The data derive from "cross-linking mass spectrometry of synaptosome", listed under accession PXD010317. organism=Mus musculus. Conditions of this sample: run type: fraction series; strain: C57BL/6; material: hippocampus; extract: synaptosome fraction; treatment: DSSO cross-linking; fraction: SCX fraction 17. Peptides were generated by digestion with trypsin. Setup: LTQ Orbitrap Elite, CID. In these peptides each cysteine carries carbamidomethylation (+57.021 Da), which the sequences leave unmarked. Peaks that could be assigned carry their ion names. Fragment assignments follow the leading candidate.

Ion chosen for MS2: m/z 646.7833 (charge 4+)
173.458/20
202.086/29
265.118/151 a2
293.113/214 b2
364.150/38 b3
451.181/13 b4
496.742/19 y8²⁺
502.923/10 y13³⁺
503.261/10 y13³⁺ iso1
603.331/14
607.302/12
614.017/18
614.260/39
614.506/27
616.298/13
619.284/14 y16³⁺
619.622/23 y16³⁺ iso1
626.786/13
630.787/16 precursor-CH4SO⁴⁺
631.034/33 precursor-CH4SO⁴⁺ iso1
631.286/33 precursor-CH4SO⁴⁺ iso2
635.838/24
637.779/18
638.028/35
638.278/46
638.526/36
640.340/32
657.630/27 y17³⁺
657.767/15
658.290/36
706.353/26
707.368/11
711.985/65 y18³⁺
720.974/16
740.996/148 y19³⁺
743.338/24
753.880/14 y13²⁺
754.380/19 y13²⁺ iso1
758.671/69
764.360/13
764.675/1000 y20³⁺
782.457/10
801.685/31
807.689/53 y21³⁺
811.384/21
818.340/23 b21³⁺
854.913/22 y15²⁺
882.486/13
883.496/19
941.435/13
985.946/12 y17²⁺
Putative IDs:
1. YEASYDM[Oxidation]SDSGKLESLQHHEEL (prob. 0.99)
PTMs: oxidation on M7
Elemental formula: C109H162N28O43S
Theoretical neutral mass: 2583.1071 Da
Matched intensity: 74%
Backbone bonds with an ion: 10 of 21
Observed mass: 2583.104 Da
Residues whose order the peaks leave open: S8-D9, S10-E14, S15-E21